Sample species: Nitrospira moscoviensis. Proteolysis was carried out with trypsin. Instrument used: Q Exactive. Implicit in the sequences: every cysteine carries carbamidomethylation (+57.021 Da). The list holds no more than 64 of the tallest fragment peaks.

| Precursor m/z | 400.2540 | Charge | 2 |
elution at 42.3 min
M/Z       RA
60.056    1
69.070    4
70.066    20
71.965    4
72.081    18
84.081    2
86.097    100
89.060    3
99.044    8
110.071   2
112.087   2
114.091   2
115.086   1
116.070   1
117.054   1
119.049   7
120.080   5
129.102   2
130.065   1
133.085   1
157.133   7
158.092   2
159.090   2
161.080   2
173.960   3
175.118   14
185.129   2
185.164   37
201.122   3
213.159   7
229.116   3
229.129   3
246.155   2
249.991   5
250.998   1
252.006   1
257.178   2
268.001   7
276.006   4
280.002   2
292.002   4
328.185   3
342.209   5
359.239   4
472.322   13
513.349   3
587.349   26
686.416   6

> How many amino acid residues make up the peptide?
7 residues in total.

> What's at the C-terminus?
R, that is, arginine.

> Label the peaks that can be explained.
72.08: immonium V, 86.10: immonium L/I, 112.09: immonium R-NH3, 157.13: int(LA-CO), 158.09: y1-NH3, 175.12: y1, 185.13: int(LA), 185.16: a2, 201.12: int(DI-CO), 213.16: b2, 229.12: int(DI), 229.13: y2-NH3, 246.16: y2, 328.19: b3, 342.21: y3-NH3, 359.24: y3, 472.32: y4, 587.35: y5, 686.42: y6

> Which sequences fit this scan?
IVDILAR, 0.99

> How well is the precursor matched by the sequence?
theoretical_mz=400.2554; error=-3.6 ppm.